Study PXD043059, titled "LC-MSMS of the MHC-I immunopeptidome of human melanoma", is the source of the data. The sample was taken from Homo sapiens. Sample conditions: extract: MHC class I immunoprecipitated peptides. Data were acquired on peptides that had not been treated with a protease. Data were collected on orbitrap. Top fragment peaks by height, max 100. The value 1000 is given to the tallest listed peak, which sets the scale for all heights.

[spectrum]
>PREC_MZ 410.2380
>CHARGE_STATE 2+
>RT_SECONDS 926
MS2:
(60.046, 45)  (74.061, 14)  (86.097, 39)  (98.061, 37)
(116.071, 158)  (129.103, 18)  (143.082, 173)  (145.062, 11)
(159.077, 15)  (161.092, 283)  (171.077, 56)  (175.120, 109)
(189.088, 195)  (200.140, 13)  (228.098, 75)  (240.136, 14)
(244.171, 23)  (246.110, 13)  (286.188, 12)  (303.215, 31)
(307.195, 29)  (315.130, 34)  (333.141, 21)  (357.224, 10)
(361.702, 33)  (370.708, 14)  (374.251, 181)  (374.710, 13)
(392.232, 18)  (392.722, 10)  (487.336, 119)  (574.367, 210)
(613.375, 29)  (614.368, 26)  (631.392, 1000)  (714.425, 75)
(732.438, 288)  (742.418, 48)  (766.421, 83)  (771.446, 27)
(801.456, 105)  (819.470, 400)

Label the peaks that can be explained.
175.120 (y1 +R), 303.215 (y2 +K), 374.251 (y3 +A), 487.336 (y4 +I), 244.171 (y4^2+), 574.367 (y5 +S), 631.392 (y6 +G), 732.438 (y7 +T), 189.088 (b2 +ST), 246.110 (b3 +G), 333.141 (b4 +S), 286.188 (y2-NH3), 357.224 (y3-NH3), 613.375 (y6-H2O), 614.368 (y6-NH3), 307.195 (y6-H2O^2+), 714.425 (y7-H2O), 171.077 (b2-H2O), 228.098 (b3-H2O), 315.130 (b4-H2O), 60.046 (a1), 161.092 (a2), 819.470 (p), 145.062 (internal GS), 159.077 (internal TG), 200.140 (internal AK), 74.061 (imm T), 86.097 (imm L/I)

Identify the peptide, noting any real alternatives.
STGSIAKR
Confidence: confident, 99%
Also possible: none in contention

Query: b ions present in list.
b2, b3 and b4.

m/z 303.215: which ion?
That's y2 at m/z 303.215, in other words the last 2 residues (KR), charge 1+.

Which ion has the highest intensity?
Peak at m/z 631.392, assigned y6: the last 6 residues (GSIAKR), charge 1+.

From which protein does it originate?
Fructose-bisphosphate aldolase A (ALDOA, P04075), residues 36 to 43.